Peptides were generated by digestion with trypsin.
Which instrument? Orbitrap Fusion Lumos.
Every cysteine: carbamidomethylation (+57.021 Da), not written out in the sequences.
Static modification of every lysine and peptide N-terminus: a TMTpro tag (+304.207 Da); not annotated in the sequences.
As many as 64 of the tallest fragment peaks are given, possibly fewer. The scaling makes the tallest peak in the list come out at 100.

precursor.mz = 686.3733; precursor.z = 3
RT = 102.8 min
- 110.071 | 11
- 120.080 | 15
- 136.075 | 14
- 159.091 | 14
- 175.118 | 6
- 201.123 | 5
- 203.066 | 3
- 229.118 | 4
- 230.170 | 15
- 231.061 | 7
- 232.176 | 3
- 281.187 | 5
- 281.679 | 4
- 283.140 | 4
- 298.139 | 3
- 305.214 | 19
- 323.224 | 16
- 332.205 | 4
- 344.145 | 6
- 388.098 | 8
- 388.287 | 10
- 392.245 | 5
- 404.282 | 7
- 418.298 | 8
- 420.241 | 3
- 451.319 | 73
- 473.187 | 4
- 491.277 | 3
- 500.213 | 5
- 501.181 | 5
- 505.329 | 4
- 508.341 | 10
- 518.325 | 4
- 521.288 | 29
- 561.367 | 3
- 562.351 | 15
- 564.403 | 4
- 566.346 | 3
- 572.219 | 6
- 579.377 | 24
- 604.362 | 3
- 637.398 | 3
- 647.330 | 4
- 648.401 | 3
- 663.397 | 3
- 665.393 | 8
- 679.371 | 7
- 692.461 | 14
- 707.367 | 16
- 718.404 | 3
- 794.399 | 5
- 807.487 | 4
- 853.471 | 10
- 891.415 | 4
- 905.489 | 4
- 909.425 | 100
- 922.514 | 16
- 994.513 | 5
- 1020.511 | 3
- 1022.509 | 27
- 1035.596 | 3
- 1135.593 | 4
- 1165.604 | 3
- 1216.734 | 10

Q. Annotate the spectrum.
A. y1 +K = 451.319; y2 +Q = 579.377; y3 +L = 692.461; y4 +D = 807.487; y5 +N(deam) = 922.514; y6 +L = 1035.596; b1 +S = 392.245; b2 +E = 521.288; b3 +W = 707.367; b4 +S = 794.399; b5 +D = 909.425; b6 +L = 1022.509; b7 +L = 1135.593; y2-H2O = 561.367; y2-NH3 = 562.351; y2-NH3 2+ = 281.679; y5-NH3 = 905.489; b5-H2O = 891.415; a3 = 679.371; a6 = 994.513; int(DL-CO) = 201.123; int(SD) = 203.066; int(DL) = 229.118; int(N(deam)D) = 231.061; int(LN(deam)D) = 344.145; W immonium = 159.091; intact tag = 305.214

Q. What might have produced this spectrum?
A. SEWSDLLN(deam)DLQK
Chance of being right: 0.99

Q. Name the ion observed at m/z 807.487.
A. Peak at m/z 807.487, assigned y4: the last 4 residues (DLQK), charge 1+.

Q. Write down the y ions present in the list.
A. y1, y2, y3, y4, y5 and y6.

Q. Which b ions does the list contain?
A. b1, b2, b3, b4, b5, b6 and b7.